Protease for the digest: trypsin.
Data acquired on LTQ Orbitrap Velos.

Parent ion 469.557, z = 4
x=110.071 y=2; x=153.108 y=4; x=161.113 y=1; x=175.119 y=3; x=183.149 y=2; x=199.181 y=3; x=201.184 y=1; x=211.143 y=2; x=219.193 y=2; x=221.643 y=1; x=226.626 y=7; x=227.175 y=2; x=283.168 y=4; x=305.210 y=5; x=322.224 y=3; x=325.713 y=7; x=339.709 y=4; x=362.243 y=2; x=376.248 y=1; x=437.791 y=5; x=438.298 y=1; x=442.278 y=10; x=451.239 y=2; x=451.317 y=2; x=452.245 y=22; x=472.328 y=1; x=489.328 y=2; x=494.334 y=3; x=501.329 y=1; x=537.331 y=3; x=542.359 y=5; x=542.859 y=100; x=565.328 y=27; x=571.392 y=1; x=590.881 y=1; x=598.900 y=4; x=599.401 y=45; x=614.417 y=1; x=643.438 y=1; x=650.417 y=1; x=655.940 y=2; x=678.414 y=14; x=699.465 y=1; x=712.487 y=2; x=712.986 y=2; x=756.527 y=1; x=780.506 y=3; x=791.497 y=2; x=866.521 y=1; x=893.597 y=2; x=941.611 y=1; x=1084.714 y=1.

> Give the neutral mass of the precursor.
It is 1874.199 Da, since (m/z − 1.00728) × 4 gives that value.

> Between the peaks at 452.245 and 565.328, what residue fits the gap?
They sit 113.083 apart, and that matches leucine or isoleucine (L/I) (residue mass 113.084).

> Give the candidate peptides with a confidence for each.
[+304.2054]-M[+15.9949]LILPLK[+304.2054]PAVR, 99%

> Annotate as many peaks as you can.
175.119 -> y1 +R, 442.278 -> y4 +PAV, 221.643 -> y4^2, 437.791 -> y5^2 +K[+304.2054], 494.334 -> y6^2 +L, 1084.714 -> y7 +P, 542.859 -> y7^2, 362.243 -> y7^3, 599.401 -> y8^2 +L, 655.940 -> y9^2 +I, 712.487 -> y10^2 +L, 452.245 -> b1 +[+304.2054]-M[+15.9949], 565.328 -> b2 +L, 678.414 -> b3 +I, 791.497 -> b4 +L, 590.881 -> y8-NH3^2, 501.329 -> b2-CH4SO, 614.417 -> b3-CH4SO, 537.331 -> a2, 650.417 -> a3, 183.149 -> int LP-CO, 199.181 -> int LI-CO, 211.143 -> int LP, 227.175 -> int LI, 643.438 -> int PLK[+304.2054], 756.527 -> int LPLK[+304.2054], 305.210 -> intact tag, 712.986 -> y10^2 isotope

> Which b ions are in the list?
b1, b2, b3 and b4.

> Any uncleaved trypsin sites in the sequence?
No.